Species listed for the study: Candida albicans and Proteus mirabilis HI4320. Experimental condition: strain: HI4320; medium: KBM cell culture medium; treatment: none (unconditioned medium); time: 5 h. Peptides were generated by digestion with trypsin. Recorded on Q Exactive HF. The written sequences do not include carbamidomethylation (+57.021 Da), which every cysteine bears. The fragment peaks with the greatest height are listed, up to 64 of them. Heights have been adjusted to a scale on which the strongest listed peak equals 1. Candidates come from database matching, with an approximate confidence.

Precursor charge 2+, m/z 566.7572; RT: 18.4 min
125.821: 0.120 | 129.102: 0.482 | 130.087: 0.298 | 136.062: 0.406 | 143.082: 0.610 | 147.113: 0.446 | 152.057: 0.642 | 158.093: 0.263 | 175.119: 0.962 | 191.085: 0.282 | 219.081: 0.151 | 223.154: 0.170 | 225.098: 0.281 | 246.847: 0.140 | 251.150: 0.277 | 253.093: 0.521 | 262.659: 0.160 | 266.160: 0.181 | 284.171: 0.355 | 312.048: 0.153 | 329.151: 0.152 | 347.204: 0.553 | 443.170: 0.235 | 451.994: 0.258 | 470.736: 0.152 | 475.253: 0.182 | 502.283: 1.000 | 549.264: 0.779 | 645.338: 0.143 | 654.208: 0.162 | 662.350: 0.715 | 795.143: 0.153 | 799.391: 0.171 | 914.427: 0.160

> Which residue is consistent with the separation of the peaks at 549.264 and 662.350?
A difference of 113.086 is observed; it matches leucine or isoleucine (L/I), residue mass 113.084.

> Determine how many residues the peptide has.
10 residues in total.

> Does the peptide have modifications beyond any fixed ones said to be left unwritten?
No, nothing to report.

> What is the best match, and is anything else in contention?
SMDHLSDTAR [99%]

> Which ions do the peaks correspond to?
158.093: y1-NH3 | 175.119: y1 | 191.085: a2 | 219.081: b2 | 347.204: y3 | 549.264: y5 | 662.350: y6 | 914.427: y8

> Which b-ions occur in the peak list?
b2.

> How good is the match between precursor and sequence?
The error is +1.7 ppm, given a calculated m/z of 566.7562.

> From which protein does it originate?
Membrane protein (PMI2647, B4EY15, Proteus mirabilis), residues 588 to 597.

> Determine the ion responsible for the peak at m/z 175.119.
mz=175.119; ion=y1; description=the last residue (R), charge 1+